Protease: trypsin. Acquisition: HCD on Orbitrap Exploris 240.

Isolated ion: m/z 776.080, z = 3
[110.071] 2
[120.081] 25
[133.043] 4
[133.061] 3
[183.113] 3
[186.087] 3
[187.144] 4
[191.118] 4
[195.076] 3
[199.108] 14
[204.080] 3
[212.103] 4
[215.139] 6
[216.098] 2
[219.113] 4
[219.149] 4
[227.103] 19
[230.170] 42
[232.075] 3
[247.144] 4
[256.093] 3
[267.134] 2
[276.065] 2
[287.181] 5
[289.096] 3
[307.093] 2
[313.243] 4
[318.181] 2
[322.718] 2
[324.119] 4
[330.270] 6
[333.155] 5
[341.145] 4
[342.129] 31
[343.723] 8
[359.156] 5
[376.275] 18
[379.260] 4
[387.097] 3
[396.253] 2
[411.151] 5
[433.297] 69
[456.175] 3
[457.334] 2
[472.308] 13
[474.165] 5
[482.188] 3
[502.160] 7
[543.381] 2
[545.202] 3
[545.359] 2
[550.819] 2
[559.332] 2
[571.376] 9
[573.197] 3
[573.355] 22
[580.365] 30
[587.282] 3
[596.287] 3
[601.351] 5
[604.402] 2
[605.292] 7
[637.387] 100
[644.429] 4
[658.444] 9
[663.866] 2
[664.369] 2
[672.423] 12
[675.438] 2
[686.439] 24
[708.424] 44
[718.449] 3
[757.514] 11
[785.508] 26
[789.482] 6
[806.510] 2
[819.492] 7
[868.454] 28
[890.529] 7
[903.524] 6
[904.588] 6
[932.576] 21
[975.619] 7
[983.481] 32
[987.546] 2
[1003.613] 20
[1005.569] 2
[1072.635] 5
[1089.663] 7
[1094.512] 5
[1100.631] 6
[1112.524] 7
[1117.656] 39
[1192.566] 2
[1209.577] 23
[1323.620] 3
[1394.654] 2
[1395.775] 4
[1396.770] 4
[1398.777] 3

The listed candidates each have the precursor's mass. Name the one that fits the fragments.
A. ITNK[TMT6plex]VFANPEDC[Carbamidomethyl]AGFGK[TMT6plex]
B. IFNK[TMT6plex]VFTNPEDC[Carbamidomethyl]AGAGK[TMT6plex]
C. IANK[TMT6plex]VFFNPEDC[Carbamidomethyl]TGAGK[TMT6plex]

Answer: A

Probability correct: 99%
Labelled peaks:
376.275 y1
433.297 y2
580.365 y3
637.387 y4
708.424 y5
868.454 y6
983.481 y7
1112.524 y8
1209.577 y9
605.292 y9^2
1323.620 y10
1394.654 y11
215.139 b2
686.439 b4
343.723 b4^2
785.508 b5
932.576 b6
1003.613 b7
1117.656 b8
559.332 b8^2
1094.512 y8-H2O
596.287 y9-H2O^2
1100.631 b8-NH3
550.819 b8-NH3^2
663.866 b10-NH3^2
187.144 a2
658.444 a4
757.514 a5
975.619 a7
1089.663 a8
186.087 int AN
191.118 int FA-CO
199.108 int PE-CO
204.080 int C[Carbamidomethyl]A-CO
212.103 int NP
216.098 int TN
219.113 int FA
219.149 int VF-CO
227.103 int PE
232.075 int C[Carbamidomethyl]A
247.144 int VF
276.065 int DC[Carbamidomethyl]
289.096 int C[Carbamidomethyl]AG
318.181 int VFA
324.119 int PED-H2O
333.155 int FAN
341.145 int NPE
342.129 int PED
456.175 int NPED
457.334 int K[TMT6plex]V
472.308 int NK[TMT6plex]
502.160 int PEDC[Carbamidomethyl]
571.376 int NK[TMT6plex]V
573.197 int PEDC[Carbamidomethyl]A
573.355 int TNK[TMT6plex]
604.402 int K[TMT6plex]VF
672.423 int TNK[TMT6plex]V
675.438 int K[TMT6plex]VFA
718.449 int NK[TMT6plex]VF
120.081 F immonium
133.043 C(cam) immonium
230.170 cleaved tag
664.369 b10-NH3^2 iso1